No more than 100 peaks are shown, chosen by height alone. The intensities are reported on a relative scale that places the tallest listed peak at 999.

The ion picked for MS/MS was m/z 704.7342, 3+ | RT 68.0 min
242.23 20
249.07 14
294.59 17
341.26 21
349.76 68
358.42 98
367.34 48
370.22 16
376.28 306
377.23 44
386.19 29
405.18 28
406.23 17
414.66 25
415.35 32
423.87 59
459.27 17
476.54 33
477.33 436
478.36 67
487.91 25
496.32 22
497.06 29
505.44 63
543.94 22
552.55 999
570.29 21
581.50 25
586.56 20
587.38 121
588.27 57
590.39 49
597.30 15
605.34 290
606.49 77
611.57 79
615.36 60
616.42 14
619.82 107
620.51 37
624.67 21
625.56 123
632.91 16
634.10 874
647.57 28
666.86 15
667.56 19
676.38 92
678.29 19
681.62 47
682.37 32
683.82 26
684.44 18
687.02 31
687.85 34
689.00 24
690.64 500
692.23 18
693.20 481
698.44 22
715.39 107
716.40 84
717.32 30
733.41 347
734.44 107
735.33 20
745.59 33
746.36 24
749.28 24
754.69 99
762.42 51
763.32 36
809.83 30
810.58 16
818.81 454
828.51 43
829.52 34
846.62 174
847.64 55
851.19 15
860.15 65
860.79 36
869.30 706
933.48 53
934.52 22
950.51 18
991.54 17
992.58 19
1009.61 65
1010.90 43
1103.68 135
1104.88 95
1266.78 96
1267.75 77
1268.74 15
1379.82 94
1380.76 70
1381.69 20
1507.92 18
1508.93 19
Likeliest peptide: (tmt)-GVTQFGNK(ac)YIQQTK(tmt) [very strong, 99%]
Molecular formula: C90[13C]8H156N22[15N]2O27 | Calculated monoisotopic mass: 2111.1781 Da | Backbone bonds with an ion: 11 of 13 | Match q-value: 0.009 | Protein: Cleavage and polyadenylation specificity factor subunit 5 (NUDT21, O43809) | Precursor neutral mass: 2111.181 Da
Identified fragments:
358.42  a2+ or y1-H2O+
367.34  y4++
376.28  y1+
377.23  y1+ iso1
386.19  b2+
423.87  y5++
477.33  y2+
478.36  y2+ iso1
505.44  y6++
552.55  b8++
587.38  y3-H2O+ or a4+
590.39  y7++
605.34  y3+
606.49  y3+ iso1
615.36  b4+
616.42  b4+ iso1
634.10  b9++
647.57  y8++
676.38  y9++
690.64  b10++
715.39  y4-H2O+
733.41  y4+
734.44  y4+ iso1
754.69  b11++
762.42  b5+
818.81  b12++
828.51  y5-H2O+
846.62  y5+
847.64  y5+ iso1
869.30  b13++
933.48  b7+
934.52  b7+ iso1
1009.61  y6+
1103.68  b8+
1104.88  b8+ iso1
1266.78  b9+
1267.75  b9+ iso1
1379.82  b10+
1380.76  b10+ iso1
1507.92  b11+
1508.93  b11+ iso1

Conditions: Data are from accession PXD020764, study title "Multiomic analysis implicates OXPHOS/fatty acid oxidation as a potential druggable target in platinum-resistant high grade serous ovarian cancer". The sample originates from Homo sapiens. Paired high grade serous ovarian cancer cell lines taken from three patients before and after acquiring platinum resistance were treated with carboplatin (8 and 24 hours) or vehicle, in biological triplicate, and profiled by multiomics to find pathways linked to resistance. These runs are the acetylome of the cell lines, multiplexed as six TMT-10plex groups, each with a pooled bridge channel. Experimental condition: material: cells; health: high grade serous ovarian cancer; extract: acetyl-lysine peptide enrichment (acetylome); multiplexed conditions: cell line pairs (platinum-sensitive and resistant), carboplatin 8 h, 24 h or vehicle, plus bridge channel. Protein cleavage by trypsin. Instrument: Orbitrap Fusion; fragmentation: CID. The fragment scans are low resolution (about ±0.5 m/z).